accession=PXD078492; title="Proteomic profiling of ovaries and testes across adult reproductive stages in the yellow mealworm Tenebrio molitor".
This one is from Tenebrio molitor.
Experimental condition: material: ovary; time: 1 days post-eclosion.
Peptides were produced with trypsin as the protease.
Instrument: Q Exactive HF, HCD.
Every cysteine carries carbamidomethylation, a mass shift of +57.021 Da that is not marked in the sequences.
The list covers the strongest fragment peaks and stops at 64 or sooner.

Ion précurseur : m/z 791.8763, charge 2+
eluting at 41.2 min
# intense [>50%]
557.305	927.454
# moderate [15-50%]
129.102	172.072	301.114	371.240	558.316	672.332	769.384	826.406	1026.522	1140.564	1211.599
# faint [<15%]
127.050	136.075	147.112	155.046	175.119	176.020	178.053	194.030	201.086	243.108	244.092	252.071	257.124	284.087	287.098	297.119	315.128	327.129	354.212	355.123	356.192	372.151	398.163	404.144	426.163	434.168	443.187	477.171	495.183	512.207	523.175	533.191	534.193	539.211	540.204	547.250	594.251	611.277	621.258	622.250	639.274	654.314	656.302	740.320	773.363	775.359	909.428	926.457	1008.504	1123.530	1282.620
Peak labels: 175.12 [y1], 371.24 [y3], 557.31 [y5], 672.33 [y6], 769.38 [y7], 826.41 [y8], 927.45 [y9], 1026.52 [y10], 1140.56 [y11], 1211.60 [y12], 172.07 [b2], 301.11 [b3], 372.15 [b4], 443.19 [b5], 656.30 [b7], 354.21 [y3-NH3], 654.31 [y6-H2O], 1008.50 [y10-H2O], 1123.53 [y11-NH3], 155.05 [b2-NH3], 284.09 [b3-NH3], 355.12 [b4-NH3], 426.16 [b5-NH3], 540.20 [b6-NH3], 639.27 [b7-NH3], 740.32 [b8-NH3], 201.09 [EA internal], 244.09 [NE internal], 257.12 [AAN internal], 297.12 [NEA-H2O internal], 315.13 [NEA internal], 327.13 [GPN[Deamidated]G internal], 356.19 [AANV internal]
Best candidate: GNEAANVTGPN[Deamidated]GEPVR
Chance of being right: 0.99
PTMs: deamidation on N11; Molecular formula: C64H103N21O26; Calculated mass: 1581.7383 Da; Precursor mass error: -0.2 ppm; Backbone bonds with an ion: 12 of 15; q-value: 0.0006; Protein match: Cullin-3 (GEV33_010066, A0A8J6HEJ6); Residues: 1977-1992; Protein's organism: Tenebrio molitor; Measured neutral mass: 1581.738 Da; Order not fixed by the main ion series: G1-N2, G12-E13, P14-V15